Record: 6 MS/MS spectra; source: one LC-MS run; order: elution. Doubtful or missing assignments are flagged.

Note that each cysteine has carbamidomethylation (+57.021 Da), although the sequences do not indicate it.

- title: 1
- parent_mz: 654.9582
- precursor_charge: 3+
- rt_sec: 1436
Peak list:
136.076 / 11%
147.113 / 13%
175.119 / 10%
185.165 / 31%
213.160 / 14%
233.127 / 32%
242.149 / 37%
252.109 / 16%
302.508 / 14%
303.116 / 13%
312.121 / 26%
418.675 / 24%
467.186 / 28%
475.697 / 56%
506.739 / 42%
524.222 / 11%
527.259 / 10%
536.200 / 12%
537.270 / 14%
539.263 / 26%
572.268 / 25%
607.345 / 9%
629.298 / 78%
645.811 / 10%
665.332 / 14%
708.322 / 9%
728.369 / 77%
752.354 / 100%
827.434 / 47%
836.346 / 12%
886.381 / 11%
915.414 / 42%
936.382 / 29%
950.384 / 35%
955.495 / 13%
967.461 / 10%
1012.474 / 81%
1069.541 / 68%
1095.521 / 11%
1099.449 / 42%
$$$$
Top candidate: NHM(+15.99)HSVNNPYSQFQDK selected as M+1 (near certain)
PTMs: oxidation on M3
Elemental formula: C83H120N26O28S
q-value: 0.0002
Protein match: Sterol carrier protein 2 (A0A7M7G887)
Position in protein: 180-195
Species: Nasonia vitripennis
Precursor neutral mass: 1961.853 Da (M+1 peak)
Order taken from the database: N1-H2, M3-H4, V6-N7, F13-D15
Peak identities: 147.113 [y1+] | 537.270 [y4+] | 665.332 [y5+] | 752.354 [y6+] | 915.414 [y7+] | 1012.474 [y8+] | 506.739 [y8++] | 252.109 [b2+] | 536.200 [b4+] | 312.121 [b5++] | 836.346 [b7+] | 418.675 [b7++] | 950.384 [b8+] | 475.697 [b8++] | 524.222 [b9++] | 303.116 [b5-H2O++] | 467.186 [b8-NH3++] | 136.076 [imm(Y)]

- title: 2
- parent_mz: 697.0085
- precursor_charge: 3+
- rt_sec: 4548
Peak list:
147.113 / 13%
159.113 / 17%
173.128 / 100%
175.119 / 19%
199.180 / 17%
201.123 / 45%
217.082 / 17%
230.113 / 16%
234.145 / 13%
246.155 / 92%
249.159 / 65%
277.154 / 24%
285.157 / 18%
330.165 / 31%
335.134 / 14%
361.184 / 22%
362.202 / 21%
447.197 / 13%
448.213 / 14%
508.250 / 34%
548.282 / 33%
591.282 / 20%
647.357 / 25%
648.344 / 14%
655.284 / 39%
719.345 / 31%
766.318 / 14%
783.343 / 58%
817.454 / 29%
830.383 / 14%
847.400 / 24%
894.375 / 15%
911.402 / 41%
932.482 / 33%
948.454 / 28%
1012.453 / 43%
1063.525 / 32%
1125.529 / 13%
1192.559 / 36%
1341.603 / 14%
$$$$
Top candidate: IYNGLSVSELTQQM(+15.99)FDAR selected as M+1 (near certain)
PTMs: oxidation on M14
Elemental formula: C90H142N24O31S
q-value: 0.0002
Protein match: Tubulin beta chain (100113958, A0A7M7LMH5)
Position in protein: 280-297
Species: Nasonia vitripennis
Precursor neutral mass: 2088.004 Da (M+1 peak)
Order taken from the database: I1-Y2, N3-G4, L5-V7, S8-E9
Peak identities: 175.119 [y1+] | 246.155 [y2+] | 361.184 [y3+] | 508.250 [y4+] | 655.284 [y5+] | 783.343 [y6+] | 911.402 [y7+] | 1012.453 [y8+] | 1125.529 [y9+] | 1341.603 [y11+] | 277.154 [b2+] | 448.213 [b4+] | 719.345 [y6-CH4SO+] | 766.318 [y6-NH3+] | 847.400 [y7-CH4SO+] | 894.375 [y7-NH3+] | 447.197 [y7-H2O++] | 948.454 [y8-CH4SO+] | 249.159 [a2+] | 173.128 [internal-LS-CO] | 201.123 [internal-LS] | 217.082 [internal-SE] | 230.113 [internal-TQ] | 285.157 [internal-NGL] | 330.165 [internal-SEL] | 335.134 [internal-YNG]

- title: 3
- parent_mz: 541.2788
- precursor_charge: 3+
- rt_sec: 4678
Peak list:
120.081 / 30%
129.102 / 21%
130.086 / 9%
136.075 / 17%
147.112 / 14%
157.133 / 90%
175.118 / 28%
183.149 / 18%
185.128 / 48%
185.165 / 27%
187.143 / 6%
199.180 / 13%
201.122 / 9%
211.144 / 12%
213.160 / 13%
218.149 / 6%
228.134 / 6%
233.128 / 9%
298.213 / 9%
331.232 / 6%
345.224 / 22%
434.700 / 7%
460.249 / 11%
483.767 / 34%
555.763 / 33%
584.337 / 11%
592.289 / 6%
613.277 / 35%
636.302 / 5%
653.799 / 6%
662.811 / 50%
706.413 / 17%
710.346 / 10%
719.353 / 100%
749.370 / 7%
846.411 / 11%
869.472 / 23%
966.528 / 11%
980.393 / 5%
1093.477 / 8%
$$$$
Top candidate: AILVDLEPGTMDAVR + a sodium ion in place of a proton (+21.982 Da) (site open) (very likely)
Protein match: Tubulin beta chain (100114292, A0A7M7G7H9)
Position in protein: 63-77
Species: Nasonia vitripennis
Precursor neutral mass: 1620.815 Da
Peak identities: 175.118 [y1+] | 345.224 [y3+] | 460.249 [y4+] | 846.411 [y8+] | 555.763 [y10++] | 613.277 [y11++] | 662.811 [y12++] | 719.353 [y13++] | 185.128 [b2+] | 298.213 [b3+] | 710.346 [y13-H2O++] | 157.133 [a2+] | 185.165 [internal-LV-CO] | 213.160 [internal-LV]

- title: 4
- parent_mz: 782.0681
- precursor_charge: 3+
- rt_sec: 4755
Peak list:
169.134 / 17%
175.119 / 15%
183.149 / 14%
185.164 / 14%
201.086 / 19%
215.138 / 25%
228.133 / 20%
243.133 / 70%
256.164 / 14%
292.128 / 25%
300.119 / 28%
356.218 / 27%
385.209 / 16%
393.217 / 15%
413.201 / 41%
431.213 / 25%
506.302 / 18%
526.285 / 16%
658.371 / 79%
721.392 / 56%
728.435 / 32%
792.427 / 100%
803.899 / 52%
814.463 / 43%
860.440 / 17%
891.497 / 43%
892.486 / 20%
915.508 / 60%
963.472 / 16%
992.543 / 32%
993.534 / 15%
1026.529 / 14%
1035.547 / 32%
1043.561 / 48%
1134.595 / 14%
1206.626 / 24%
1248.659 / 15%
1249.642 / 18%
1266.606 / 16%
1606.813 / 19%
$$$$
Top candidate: ESTIIQGYALNCTVASQLM(+15.99)VK selected as M+2 (very likely)
PTMs: oxidation on M19
Elemental formula: C100H168N26O34S2
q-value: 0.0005
Protein match: T-complex protein 1 subunit alpha (100115577, A0A7M7G490)
Position in protein: 210-230
Species: Nasonia vitripennis
Precursor neutral mass: 2343.182 Da (M+2 peak)
Order taken from the database: E1-I4, I5-A9, N11-C12, S16-Q17, M19-K21
Peak identities: 393.217 [y3+] | 506.302 [y4+] | 721.392 [y6+] | 792.427 [y7+] | 891.497 [y8+] | 992.543 [y9+] | 1266.606 [y11+] | 431.213 [b4+] | 963.472 [b9+] | 1606.813 [y15-CH4SO+] | 300.119 [b3-H2O+] | 413.201 [b4-H2O+] | 526.285 [b5-H2O+] | 292.128 [internal-GYA]

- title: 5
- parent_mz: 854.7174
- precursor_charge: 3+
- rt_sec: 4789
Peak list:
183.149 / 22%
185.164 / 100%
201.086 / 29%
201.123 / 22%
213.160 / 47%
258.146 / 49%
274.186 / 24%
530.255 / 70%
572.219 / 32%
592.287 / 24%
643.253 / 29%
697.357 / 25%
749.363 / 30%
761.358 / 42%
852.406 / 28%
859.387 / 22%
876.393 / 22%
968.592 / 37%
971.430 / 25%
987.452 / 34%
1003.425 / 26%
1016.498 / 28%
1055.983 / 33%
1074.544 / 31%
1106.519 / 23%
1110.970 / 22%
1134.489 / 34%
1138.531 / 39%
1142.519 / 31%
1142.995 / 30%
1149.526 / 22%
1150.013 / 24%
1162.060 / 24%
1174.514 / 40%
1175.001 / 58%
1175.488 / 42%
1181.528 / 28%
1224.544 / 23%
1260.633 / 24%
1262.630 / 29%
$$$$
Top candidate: none found
Precursor neutral mass: 2561.130 Da

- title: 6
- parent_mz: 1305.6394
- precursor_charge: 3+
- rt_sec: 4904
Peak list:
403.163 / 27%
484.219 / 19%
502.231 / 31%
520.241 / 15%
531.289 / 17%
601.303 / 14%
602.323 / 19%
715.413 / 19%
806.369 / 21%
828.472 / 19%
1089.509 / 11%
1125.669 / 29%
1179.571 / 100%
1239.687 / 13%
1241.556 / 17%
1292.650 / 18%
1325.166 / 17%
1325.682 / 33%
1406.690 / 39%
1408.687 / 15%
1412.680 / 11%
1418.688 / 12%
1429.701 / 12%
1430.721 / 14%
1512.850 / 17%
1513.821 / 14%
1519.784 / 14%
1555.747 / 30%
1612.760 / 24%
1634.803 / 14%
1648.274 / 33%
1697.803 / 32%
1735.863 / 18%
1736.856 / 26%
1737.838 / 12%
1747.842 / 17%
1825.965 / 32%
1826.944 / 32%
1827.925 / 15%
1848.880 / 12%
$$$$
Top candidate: AM(+15.99)TTVVADTGDFEAMEQFKPTDATTNPSLILAAANQK selected as M+1 (very likely)
PTMs: oxidation on M2
Elemental formula: C168H269N43O60S2
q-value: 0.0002
Protein match: Transaldolase (100115508, A0A7M7H4K4)
Position in protein: 20-56
Species: Nasonia vitripennis
Precursor neutral mass: 3913.896 Da (M+1 peak)
Order taken from the database: A1-V5, D8-D11, F12-K19, P20-D22, A23-T25, P27-I30, A33-K37
Peak identities: 531.289 [y5+] | 602.323 [y6+] | 715.413 [y7+] | 1125.669 [y11+] | 1239.687 [y12+] | 1512.850 [y15+] | 1825.965 [y18+] | 1418.688 [y26++] | 1612.760 [y30++] | 1648.274 [y31++] | 1697.803 [y32++] | 520.241 [b5+] | 403.163 [b4-H2O+] | 502.231 [b5-H2O+] | 601.303 [b6-H2O+]

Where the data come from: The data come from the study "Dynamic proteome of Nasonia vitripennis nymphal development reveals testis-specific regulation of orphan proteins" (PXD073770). Taxon: Nasonia vitripennis. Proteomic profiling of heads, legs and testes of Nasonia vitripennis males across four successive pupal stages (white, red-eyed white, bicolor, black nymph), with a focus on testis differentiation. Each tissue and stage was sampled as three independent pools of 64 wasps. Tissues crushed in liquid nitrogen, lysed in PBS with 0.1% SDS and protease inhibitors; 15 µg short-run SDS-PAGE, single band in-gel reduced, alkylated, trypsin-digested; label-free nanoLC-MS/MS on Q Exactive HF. The sample was digested using trypsin. Instrument used: Q Exactive HF.